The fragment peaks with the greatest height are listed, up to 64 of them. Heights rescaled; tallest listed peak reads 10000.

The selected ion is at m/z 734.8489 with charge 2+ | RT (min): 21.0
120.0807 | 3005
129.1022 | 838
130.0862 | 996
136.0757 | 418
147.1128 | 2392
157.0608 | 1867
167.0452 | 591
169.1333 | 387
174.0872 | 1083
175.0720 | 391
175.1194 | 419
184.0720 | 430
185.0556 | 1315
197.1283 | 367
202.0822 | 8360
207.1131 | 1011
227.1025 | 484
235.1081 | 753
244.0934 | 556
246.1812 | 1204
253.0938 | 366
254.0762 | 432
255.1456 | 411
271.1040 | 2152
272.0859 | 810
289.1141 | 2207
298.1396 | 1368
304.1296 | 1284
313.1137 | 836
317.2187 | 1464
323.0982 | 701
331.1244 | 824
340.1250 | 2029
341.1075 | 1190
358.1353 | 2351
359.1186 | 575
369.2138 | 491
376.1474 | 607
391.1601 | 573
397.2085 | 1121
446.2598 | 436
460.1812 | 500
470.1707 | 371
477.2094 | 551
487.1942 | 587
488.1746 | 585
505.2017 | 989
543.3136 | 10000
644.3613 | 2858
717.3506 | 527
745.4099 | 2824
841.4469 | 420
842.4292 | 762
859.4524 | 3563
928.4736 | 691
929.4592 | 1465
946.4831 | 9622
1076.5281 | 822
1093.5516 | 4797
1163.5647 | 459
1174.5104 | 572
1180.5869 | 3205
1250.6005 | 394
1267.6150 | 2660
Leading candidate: SNSSFSNTTPEAVK, probability 0.99
Mods: none
Elemental formula: C61H97N17O25
Calculated mass: 1467.6842 Da
Error: -0.6 ppm
Cleavage: one end was not made by the enzyme
Residues the ladder does not order: S1-N2
Fragment matches: 120.08 F immonium, 129.10 y1-H2O, 130.09 y1-NH3, 147.11 y1, 157.06 internal SS-H2O, 174.09 a2, 175.07 internal SS, 184.07 b2-H2O, 185.06 b2-NH3, 202.08 b2, 207.11 internal SF-CO, 227.10 internal PE, 235.11 internal SF, 246.18 y2, 271.10 b3-H2O, 272.09 b3-NH3, 289.11 b3, 298.14 internal PEA, 317.22 y3, 358.14 b4-H2O, 359.12 b4-NH3, 376.15 b4, 397.21 internal PEAV, 446.26 y4, 505.20 b5-H2O, 543.31 y5, 644.36 y6, 745.41 y7, 841.45 y8-H2O, 842.43 y8-NH3, 859.45 y8, 928.47 y9-H2O, 929.46 y9-NH3, 946.48 y9, 1076.53 y10-NH3, 1093.55 y10, 1163.56 y11-NH3, 1180.59 y11, 1250.60 y12-NH3, 1267.62 y12

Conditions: The enzyme used for digestion was trypsin. Instrument: Q Exactive HF, HCD.